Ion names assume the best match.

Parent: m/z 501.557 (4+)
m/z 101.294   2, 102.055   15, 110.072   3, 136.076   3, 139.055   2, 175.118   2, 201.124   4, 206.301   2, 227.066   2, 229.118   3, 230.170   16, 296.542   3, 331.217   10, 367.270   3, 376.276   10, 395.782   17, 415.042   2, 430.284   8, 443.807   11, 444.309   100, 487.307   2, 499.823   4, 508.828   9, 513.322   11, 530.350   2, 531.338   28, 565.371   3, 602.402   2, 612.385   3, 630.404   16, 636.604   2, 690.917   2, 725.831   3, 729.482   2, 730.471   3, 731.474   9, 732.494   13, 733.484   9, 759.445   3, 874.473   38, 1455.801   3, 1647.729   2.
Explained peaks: y(1) 376.276 | y(2)^2 367.270 | y(3)^2 395.782 | y(4)^2 444.309 | y(4)^3 296.542 | y(5)^2 508.828 | y(6)^2 565.371 | b(1) 331.217 | b(2) 430.284 | b(3) 531.338 | b(4) 630.404 | b(5) 759.445 | b(6) 874.473 | y(5)-H2O^2 499.823 | b(3)-H2O 513.322 | b(4)-H2O 612.385 | internal VT 201.124 | internal VE 229.118 | imm. E 102.055 | tag ion 230.170
ID: [TMT6plex]-TVTVEDLEPGK[TMT6plex]K[TMT6plex], 99%
Modifications: a TMT 6/10/11-plex tag on the N-terminus, a TMT 6/10/11-plex tag on K11 and a TMT 6/10/11-plex tag on K12; Formula: C81[13C]12H158N17[15N]3O27; Calculated mass: 2002.1919 Da; Matched intensity: 78%; Bond coverage: 11 of 11; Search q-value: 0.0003; Protein match: Tenascin-X (TNXB, P22105); Organism: Homo sapiens; Precursor neutral mass: 2002.199 Da

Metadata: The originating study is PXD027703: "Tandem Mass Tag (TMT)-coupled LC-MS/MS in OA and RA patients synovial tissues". This sample is of Homo sapiens origin. Sample conditions: run type: fraction series; material: synovial tissue; mixed groups: rheumatoid arthritis pools and osteoarthritis pools; extract: high pH reversed-phase peptide fraction. Protease: trypsin. For these measurements the instrument was Q Exactive and fragmentation was done by HCD.